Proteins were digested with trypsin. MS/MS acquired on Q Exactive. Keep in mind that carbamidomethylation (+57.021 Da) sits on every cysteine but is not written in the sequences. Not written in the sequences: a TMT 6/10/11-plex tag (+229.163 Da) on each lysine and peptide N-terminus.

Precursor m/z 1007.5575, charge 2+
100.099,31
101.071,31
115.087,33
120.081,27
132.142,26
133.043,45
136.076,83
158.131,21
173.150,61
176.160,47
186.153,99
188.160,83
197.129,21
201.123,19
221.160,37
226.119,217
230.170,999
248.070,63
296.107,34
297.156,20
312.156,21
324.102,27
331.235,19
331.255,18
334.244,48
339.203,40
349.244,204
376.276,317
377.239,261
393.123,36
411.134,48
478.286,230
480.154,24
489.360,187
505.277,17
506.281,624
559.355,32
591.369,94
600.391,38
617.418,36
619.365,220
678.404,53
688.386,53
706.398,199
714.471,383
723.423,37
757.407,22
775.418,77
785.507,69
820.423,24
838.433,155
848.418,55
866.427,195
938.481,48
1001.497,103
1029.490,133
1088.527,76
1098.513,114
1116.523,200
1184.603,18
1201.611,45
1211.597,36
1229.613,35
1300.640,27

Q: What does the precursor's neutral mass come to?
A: First m/z − 1.00728, then × 2: 2013.100 Da.

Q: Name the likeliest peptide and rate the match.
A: {"FELSCYSLAPQIK": "very strong, 99%"}

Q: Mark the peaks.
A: imm. Q = 101.071 | imm. F = 120.081 | imm. C(cam) = 133.043 | imm. Y = 136.076 | int. LS = 201.123 | int. PQ = 226.119 | cleaved tag = 230.170 | int. SC = 248.070 | int. CY-CO = 296.107 | int. APQ = 297.156 | int. CY = 324.102 | int. PQI = 339.203 | a(1) = 349.244 | y(1) = 376.276 | b(1) = 377.239 | int. SCY-H2O = 393.123 | int. SCY = 411.134 | a(2) = 478.286 | y(2) = 489.360 | b(2) = 506.281 | a(3) = 591.369 | y(3)-NH3 = 600.391 | y(3) = 617.418 | b(3) = 619.365 | a(4) = 678.404 | b(4)-H2O = 688.386 | b(4) = 706.398 | y(4) = 714.471 | y(5) = 785.507 | a(5) = 838.433 | b(5)-H2O = 848.418 | b(5) = 866.427 | a(6) = 1001.497 | b(6) = 1029.490 | a(7) = 1088.527 | b(7)-H2O = 1098.513 | b(7) = 1116.523 | a(8) = 1201.611 | b(8)-H2O = 1211.597 | b(8) = 1229.613 | b(9) = 1300.640

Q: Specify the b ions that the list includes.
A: b1, b2, b3, b4, b5, b6, b7, b8 and b9.

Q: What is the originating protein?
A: Argininosuccinate synthase (ASS1, P00966), residues 128 to 140.